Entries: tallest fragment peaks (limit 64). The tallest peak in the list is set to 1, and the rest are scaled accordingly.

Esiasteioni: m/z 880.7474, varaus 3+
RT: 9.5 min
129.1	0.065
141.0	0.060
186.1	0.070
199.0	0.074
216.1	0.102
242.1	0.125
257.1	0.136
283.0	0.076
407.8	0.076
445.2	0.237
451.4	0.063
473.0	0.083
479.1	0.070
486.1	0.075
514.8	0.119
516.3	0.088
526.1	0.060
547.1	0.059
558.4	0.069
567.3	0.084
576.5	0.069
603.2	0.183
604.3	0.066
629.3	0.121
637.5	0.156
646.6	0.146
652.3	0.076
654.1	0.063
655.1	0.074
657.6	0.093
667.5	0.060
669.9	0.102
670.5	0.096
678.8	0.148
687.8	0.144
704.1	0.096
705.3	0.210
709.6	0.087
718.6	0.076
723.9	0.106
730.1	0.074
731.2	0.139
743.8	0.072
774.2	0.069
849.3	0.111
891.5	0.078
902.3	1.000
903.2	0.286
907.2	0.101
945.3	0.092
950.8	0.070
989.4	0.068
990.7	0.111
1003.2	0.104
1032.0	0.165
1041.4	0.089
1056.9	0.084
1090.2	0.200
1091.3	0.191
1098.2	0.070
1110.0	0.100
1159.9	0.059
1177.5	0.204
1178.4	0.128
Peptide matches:
  ASTPSKDSNTSQSTASSTPTTSAGPGSK: 0.90
Modifications: none | Monoisotopic mass: 2639.2158 Da | Precursor error: +1.7 ppm | Bonds covered: 9 of 27 | Organism: Drosophila melanogaster | Precursor neutral mass: 2639.220 Da | Residues the ladder does not order: A1-S8, N9-T10, S11-A15, P19-T20, G24-K28
Fragment ions: 902.3 = y10; 903.2 = y10 M+1; 445.2 = y5; 1177.5 = y13; 603.2 = y7; 687.8 = b14-H2O 2+; 1178.4 = y13 M+1; 242.1 = b3-H2O; 1003.2 = y11; 216.1 = y2-H2O; 704.1 = y8; 516.3 = y6; 774.2 = b8; 989.4 = b10; 604.3 = y7 M+1; 129.1 = y1-H2O; 141.0 = b2-H2O

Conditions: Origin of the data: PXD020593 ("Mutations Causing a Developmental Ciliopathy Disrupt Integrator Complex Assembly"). The study's record names Drosophila melanogaster and Homo sapiens. Sample details: strain: S2. The protease used was trypsin. Instrument: Orbitrap Fusion. Fragment m/z values are accurate only to about 0.5.